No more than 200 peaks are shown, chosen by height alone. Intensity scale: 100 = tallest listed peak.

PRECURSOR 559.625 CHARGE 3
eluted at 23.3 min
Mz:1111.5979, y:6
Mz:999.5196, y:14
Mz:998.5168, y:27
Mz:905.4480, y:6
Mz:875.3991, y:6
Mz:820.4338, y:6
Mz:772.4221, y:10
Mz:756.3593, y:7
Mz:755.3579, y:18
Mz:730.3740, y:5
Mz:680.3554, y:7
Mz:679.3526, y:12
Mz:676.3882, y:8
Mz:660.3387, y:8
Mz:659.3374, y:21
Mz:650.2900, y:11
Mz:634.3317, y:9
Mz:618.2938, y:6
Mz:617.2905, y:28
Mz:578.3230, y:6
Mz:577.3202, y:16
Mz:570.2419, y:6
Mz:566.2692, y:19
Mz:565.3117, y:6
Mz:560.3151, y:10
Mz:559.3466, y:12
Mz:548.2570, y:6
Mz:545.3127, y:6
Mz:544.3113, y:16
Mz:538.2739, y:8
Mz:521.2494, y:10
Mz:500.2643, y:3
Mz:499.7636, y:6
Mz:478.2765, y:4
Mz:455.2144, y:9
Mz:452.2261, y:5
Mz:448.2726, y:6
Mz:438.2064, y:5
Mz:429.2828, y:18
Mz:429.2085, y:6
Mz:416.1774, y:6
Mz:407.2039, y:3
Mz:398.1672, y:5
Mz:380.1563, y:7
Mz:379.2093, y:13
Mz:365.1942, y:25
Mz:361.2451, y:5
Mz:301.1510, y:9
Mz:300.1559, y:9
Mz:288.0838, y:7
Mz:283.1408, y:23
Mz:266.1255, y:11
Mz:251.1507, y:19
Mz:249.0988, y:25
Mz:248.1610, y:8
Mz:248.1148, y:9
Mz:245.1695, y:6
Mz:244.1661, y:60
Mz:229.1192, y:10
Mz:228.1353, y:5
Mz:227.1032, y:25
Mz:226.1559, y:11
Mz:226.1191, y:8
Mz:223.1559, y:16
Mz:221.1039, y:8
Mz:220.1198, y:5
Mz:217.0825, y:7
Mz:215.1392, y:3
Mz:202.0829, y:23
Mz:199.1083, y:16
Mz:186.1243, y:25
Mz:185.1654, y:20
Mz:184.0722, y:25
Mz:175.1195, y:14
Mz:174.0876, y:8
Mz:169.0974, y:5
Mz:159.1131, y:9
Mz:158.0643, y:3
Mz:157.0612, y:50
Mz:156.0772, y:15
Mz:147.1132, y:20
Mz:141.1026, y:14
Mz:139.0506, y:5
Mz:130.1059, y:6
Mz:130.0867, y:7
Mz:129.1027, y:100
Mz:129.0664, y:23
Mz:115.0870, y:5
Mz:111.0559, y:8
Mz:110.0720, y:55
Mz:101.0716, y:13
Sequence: [Carbamidomethyl]-GSVQHLPELDDGKPK
Certainty: 0.70
Also possible: other, 0.30
Measured neutral mass: 1675.853 Da
Peak labels: 147.1132 is y1, 244.1661 is y2, 429.2828 is y4, 544.3113 is y5, 659.3374 is y6, 772.4221 is y7, 998.5168 is y9, 499.7636 is y9++, 1111.5979 is y10, 202.0829 is b2, 301.1510 is b3, 429.2085 is b4, 566.2692 is b5, 679.3526 is b6, 905.4480 is b8, 129.1027 is y1-H2O, 130.0867 is y1-NH3, 226.1559 is y2-H2O, 184.0722 is b2-H2O, 283.1408 is b3-H2O, 548.2570 is b5-H2O, 174.0876 is a2, 538.2739 is a5, 288.0838 is internal-DDG, 365.1942 is internal-VQH, 379.2093 is internal-QHL, 416.1774 is internal-DDGK, 452.2261 is internal-SVQH, 455.2144 is internal-PELD, 478.2765 is internal-VQHL, 570.2419 is internal-PELDD, 101.0716 is Imm-Q, 110.0720 is Imm-H, 130.1059 is y1-H2O isotope, 245.1695 is y2 isotope, 500.2643 is y9++ isotope, 545.3127 is y5 isotope, 660.3387 is y6 isotope, 680.3554 is b6 isotope, 999.5196 is y9 isotope

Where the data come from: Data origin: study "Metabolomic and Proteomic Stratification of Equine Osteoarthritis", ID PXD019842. The sample was sourced from Equus caballus. Recorded for this sample: material: synovial fluid; extract: native (no depletion). The protease here was trypsin. The mass spectrometer used for acquisition was Q Exactive.